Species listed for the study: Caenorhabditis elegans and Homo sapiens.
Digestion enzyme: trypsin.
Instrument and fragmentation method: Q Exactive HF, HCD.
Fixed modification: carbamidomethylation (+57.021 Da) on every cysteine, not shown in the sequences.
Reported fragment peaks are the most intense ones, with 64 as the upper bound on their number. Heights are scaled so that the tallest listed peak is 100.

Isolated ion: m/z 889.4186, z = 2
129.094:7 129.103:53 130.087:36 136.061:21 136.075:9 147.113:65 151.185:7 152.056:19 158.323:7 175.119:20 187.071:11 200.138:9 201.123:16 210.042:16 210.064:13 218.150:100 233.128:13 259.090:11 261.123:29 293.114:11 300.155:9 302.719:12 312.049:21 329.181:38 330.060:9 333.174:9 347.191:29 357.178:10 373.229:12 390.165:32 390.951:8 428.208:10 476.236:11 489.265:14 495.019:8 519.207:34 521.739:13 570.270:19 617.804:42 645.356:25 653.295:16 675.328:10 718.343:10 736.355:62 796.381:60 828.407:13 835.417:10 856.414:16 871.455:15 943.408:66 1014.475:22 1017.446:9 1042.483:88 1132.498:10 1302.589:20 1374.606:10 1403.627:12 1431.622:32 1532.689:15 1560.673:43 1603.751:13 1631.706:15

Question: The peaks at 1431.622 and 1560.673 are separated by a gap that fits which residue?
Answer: The residue matching the gap of 129.051 is glutamate (E), residue mass 129.043.

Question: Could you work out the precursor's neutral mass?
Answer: First m/z − 1.00728, then × 2: 1776.823 Da.

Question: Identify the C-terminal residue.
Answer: K (lysine).

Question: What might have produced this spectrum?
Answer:
1. ADLEDQRDVPYEEAK (confidence 0.99)

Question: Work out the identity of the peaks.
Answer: y1-H2O = 129.103 | y1-NH3 = 130.087 | immonium Y = 136.075 | y1 = 147.113 | b2 = 187.071 | y2-H2O = 200.138 | y2-NH3 = 201.123 | y2 = 218.150 | PY-CO internal = 233.128 | EE internal = 259.090 | PY internal = 261.123 | YE internal = 293.114 | b3 = 300.155 | y3-H2O = 329.181 | y3 = 347.191 | PYE internal = 390.165 | y4 = 476.236 | PYEE internal = 519.207 | b9^2 = 521.739 | b10^2 = 570.270 | y10^2 = 617.804 | y11^2 = 675.328 | y6-H2O = 718.343 | y6 = 736.355 | y13^2 = 796.381 | y7 = 835.417 | b8 = 943.408 | a9 = 1014.475 | b9 = 1042.483 | b11 = 1302.589 | b12 = 1431.622 | a13 = 1532.689 | b13 = 1560.673 | b14 = 1631.706

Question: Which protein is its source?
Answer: Ras-related protein Rab-14 (rab-14, Q93874, Caenorhabditis elegans), residues 126 to 140.

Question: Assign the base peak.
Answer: Ion: y2. m/z: 218.150. Corresponds to the last 2 residues (AK), charge 1+.